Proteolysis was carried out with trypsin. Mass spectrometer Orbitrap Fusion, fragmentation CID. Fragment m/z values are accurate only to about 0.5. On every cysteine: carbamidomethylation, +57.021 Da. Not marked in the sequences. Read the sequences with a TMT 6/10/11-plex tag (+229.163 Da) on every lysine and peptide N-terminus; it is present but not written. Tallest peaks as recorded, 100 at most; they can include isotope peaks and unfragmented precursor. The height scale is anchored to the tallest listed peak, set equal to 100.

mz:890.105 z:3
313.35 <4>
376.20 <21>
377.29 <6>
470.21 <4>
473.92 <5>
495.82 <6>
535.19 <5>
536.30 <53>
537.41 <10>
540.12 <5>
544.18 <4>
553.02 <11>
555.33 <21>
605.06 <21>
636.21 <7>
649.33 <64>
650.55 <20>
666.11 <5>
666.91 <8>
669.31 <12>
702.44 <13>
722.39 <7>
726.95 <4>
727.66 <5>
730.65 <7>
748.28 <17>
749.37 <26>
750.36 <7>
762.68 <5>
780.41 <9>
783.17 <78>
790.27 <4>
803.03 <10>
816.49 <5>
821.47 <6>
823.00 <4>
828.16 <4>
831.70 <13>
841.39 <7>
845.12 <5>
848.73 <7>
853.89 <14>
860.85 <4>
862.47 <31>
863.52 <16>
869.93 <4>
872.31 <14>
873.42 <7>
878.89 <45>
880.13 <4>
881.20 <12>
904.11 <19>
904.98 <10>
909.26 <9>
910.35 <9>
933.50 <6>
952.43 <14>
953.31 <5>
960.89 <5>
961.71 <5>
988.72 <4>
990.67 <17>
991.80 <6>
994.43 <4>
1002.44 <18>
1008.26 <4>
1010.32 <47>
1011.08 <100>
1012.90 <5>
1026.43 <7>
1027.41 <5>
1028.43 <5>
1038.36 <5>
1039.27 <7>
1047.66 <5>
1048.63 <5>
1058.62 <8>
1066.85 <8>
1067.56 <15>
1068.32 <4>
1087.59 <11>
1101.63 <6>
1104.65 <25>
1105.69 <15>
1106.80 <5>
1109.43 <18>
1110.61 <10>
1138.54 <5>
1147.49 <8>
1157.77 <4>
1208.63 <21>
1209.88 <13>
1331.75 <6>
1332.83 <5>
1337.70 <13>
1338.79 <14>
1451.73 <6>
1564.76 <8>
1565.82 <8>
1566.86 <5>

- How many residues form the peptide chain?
  The peptide has 18 residues.

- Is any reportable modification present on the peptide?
  No, none.

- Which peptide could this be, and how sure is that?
  CDMICEAVENINQNVLCK (high, 99%)

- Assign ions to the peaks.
  * 376.20 = y1 +K
* 536.30 = y2 +C
* 649.33 = y3 +L
* 862.47 = y5 +NV
* 990.67 = y6 +Q
* 495.82 = y6++
* 1104.65 = y7 +N
* 553.02 = y7++
* 1331.75 = y9 +NI
* 780.41 = y11++ +VE
* 636.21 = b3 +CDM
* 749.37 = b4 +I
* 909.26 = b5 +C
* 1038.36 = b6 +E
* 1109.43 = b7 +A
* 555.33 = b7++
* 1208.63 = b8 +V
* 1337.70 = b9 +E
* 669.31 = b9++
* 1451.73 = b10 +N
* 1564.76 = b11 +I
* 783.17 = b11++
* 904.11 = b13++ +NQ
* 1010.32 = b15++ +NV
* 1147.49 = b17++ +LC
* 1087.59 = y7-NH3
* 377.29 = y1 isotope
* 537.41 = y2 isotope
* 750.36 = b4 isotope
* 863.52 = y5 isotope
* 991.80 = y6 isotope
* 1105.69 = y7 isotope
* 1110.61 = b7 isotope
* 1332.83 = y9 isotope
* 1338.79 = b9 isotope
* 1565.82 = b11 isotope

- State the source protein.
  Adhesive plaque matrix protein (PAPYR_3585, A0ABQ8ULY4), residues 1913 to 1930.